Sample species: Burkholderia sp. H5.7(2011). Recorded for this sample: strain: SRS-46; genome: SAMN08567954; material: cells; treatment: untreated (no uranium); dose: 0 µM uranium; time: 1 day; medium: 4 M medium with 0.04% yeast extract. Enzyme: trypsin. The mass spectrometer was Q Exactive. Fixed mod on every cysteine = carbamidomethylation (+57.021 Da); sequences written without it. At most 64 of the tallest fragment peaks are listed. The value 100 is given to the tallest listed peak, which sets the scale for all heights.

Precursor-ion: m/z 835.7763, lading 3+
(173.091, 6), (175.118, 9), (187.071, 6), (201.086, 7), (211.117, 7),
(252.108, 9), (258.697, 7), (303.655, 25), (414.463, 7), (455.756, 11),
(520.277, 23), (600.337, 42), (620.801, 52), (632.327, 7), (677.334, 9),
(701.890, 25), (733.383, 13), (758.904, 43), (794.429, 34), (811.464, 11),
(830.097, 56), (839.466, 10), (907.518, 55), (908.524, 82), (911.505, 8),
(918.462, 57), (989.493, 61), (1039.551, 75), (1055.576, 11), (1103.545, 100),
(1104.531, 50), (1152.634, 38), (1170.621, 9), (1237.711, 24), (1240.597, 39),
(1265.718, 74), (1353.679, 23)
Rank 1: ARLEQLQAEILHNAGQTTENLR (0.99)
Calculated monoisotopic mass: 2504.3095 Da
Explained intensity: 70%
Protein match: RNA polymerase-binding transcription factor DksA (dksA, A0A105LVX7)
Position in protein: 30-51
Precursor neutral mass: 2504.307 Da
Annotated peaks:
m/z 175.118: y1+ +R
m/z 632.327: y5+
m/z 733.383: y6+ +T
m/z 918.462: y8+ +GQ
m/z 989.493: y9+ +A
m/z 1103.545: y10+ +N
m/z 1240.597: y11+ +H
m/z 620.801: y11++
m/z 1353.679: y12+ +L
m/z 677.334: y12++
m/z 839.466: b7+
m/z 455.756: b8++ +A
m/z 1039.551: b9+ +E
m/z 520.277: b9++
m/z 1152.634: b10+ +I
m/z 1265.718: b11+ +L
m/z 701.890: b12++ +H
m/z 758.904: b13++ +N
m/z 794.429: b14++ +A
m/z 211.117: b2-NH3+
m/z 830.097: parent-NH3+++
m/z 173.091: int AE-CO
m/z 201.086: int AE
m/z 252.108: int HN